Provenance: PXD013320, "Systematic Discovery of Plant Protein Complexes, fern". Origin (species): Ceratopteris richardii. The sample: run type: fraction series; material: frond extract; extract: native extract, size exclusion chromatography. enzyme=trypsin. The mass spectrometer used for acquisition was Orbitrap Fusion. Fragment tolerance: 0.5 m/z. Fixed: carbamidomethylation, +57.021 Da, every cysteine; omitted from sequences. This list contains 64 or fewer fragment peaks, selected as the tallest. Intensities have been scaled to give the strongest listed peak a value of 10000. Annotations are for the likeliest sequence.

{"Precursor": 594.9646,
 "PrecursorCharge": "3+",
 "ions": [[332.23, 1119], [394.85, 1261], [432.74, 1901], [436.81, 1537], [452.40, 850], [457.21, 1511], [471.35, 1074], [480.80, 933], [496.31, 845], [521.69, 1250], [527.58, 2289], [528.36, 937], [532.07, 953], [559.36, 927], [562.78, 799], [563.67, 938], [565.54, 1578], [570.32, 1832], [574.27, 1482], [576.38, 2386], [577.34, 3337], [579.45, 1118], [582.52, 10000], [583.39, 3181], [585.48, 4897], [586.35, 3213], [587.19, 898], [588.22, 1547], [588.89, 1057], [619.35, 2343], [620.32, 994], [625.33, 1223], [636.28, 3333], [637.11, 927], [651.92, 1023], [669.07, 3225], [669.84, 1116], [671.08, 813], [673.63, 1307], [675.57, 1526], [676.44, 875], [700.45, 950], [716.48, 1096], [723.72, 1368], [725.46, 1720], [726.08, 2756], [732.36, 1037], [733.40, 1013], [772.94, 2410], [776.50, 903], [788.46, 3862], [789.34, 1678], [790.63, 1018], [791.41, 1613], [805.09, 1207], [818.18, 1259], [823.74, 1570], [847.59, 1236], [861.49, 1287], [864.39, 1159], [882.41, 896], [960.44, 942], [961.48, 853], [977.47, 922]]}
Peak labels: 788.46 y6, 772.94 y13(2+), 789.34 y6 iso1, 823.74 y14(2+), 625.33 y5, 805.09 b14(2+), 716.48 y12(2+), 651.92 y11(2+), 882.41 b8, 496.31 y4
Interpretation: HTLEEANSIYEALHR 99%
Modifications: none | Formula: C77H119N23O26 | Error: +1.3 ppm | Bond coverage: 9 of 14 | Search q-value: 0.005 | Protein match: Enoyl reductase (ER) domain-containing protein (KP509_10G029000, A0A8T2TTW2)